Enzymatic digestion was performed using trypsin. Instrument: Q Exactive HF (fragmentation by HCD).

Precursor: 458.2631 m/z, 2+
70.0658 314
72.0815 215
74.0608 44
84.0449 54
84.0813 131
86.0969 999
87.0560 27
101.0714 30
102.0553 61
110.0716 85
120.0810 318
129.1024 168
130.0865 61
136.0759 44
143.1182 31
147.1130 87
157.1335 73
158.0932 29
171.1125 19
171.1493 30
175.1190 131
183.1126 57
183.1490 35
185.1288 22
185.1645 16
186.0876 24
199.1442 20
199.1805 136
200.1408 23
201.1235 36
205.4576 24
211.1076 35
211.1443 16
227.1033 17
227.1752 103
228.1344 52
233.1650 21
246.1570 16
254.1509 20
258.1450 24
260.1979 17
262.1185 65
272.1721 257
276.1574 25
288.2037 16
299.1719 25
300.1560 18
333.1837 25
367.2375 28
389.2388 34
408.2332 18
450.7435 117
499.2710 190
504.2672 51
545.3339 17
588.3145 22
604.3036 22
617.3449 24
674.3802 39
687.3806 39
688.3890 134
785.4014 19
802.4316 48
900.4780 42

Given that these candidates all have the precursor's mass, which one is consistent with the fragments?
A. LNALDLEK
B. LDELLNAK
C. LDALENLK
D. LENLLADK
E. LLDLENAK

The answer is LNALDLEK, option A. Per candidate, the matched b and y ions number 9 for A, 2 for B, 4 for C, 2 for D and 3 for E.

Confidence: confident, 99%
Peak labels:
84.0449,imm E-H2O
84.0813,imm K-NH3
86.0969,imm L/I
87.0560,imm N
102.0553,imm E
129.1024,y1-H2O+
130.0865,y1-NH3+
147.1130,y1+
200.1408,a2+
211.1076,b2-NH3+
228.1344,b2+
258.1450,y2-H2O+
276.1574,y2+
299.1719,b3+
300.1560,internal-ALD
389.2388,y3+
504.2672,y4+
617.3449,y5+
688.3890,y6+
785.4014,y7-NH3+
802.4316,y7+